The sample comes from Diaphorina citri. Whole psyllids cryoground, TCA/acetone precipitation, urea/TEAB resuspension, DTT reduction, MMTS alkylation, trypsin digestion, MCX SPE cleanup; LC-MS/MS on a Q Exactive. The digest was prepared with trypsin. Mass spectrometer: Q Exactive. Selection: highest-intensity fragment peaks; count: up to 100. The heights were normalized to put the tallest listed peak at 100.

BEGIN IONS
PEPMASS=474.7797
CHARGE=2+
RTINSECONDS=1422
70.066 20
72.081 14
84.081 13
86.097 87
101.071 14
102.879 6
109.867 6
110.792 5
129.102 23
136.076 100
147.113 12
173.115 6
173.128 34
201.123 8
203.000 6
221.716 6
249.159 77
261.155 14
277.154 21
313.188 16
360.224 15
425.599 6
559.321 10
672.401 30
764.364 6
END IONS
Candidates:
1) YIIAQVNK 0.99
Chemical formula: C44H73N11O12
Mass error: +0.9 ppm
Bond coverage: 5 of 7
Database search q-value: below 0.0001
Measured neutral mass: 947.545 Da
Interpreted peaks: 72.081 Imm-V | 84.081 Imm-K-NH3 | 86.097 Imm-L/I | 101.071 Imm-Q | 129.102 y1-H2O | 136.076 Imm-Y | 147.113 y1 | 249.159 a2 | 261.155 y2 | 277.154 b2 | 313.188 internal-IAQ | 360.224 y3 | 559.321 y5 | 672.401 y6